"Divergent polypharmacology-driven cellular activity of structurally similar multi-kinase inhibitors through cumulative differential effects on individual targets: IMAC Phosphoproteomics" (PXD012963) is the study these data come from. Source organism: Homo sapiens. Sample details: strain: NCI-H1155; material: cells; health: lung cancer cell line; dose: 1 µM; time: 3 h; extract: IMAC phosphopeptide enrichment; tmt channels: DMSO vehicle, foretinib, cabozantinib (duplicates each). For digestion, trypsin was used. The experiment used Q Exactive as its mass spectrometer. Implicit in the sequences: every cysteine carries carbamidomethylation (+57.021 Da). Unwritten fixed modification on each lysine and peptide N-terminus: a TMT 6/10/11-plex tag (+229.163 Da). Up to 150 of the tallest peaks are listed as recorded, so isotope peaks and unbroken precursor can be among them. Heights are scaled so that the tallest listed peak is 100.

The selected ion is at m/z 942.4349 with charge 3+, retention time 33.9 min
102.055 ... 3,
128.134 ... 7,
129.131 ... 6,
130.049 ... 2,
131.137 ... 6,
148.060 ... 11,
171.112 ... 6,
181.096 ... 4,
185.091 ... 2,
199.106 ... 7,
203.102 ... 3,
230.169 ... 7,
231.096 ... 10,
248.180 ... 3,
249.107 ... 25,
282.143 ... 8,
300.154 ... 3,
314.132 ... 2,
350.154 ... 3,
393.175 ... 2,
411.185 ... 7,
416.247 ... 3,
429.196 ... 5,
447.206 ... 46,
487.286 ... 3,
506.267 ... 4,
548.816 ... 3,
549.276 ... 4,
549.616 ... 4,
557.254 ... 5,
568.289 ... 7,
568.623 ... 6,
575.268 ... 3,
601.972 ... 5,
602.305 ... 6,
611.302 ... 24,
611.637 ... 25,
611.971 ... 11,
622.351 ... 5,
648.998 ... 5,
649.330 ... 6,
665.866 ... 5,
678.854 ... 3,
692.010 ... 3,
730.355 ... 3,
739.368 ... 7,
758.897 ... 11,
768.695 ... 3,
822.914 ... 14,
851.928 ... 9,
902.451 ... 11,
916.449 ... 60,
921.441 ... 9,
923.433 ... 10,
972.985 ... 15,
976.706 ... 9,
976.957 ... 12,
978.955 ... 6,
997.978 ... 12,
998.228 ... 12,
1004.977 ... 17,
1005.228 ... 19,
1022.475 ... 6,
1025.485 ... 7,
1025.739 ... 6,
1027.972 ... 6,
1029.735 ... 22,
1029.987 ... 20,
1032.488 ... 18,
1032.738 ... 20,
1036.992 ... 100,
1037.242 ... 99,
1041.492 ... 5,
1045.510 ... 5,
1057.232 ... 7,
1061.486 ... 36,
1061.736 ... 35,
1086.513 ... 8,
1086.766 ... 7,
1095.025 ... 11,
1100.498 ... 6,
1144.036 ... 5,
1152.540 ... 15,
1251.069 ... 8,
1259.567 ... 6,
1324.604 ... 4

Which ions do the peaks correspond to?
| m/z | ion |
|---|---|
| 102.06 | imm(E) |
| 128.13 | tag reporter |
| 129.13 | tag reporter |
| 130.05 | y1-H2O+ |
| 131.14 | tag reporter |
| 148.06 | y1+ |
| 230.17 | tag ion |
| 231.10 | y2-H2O+ |
| 249.11 | y2+ |
| 282.14 | internal-GEI-H2O |
| 300.15 | internal-GEI |
| 416.25 | b1+ |
| 429.20 | internal-EGEI |
| 487.29 | b2+ |
| 548.82 | b5++ |
| 622.35 | b6++ |
| 665.87 | b7++ |
| 739.37 | b4+ |
| 758.90 | b9++ |
| 851.93 | b11++ |
| 916.45 | b12++ |
| 972.99 | b13++ |
| 1086.51 | b15-NH3++ |
| 1095.03 | b15++ |
| 1144.04 | b16-NH3++ |
| 1152.54 | b16++ |

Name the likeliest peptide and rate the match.
WAHDKFSGEEGEIEDDESGTE
Reliability: 99%
Close rivals: n/a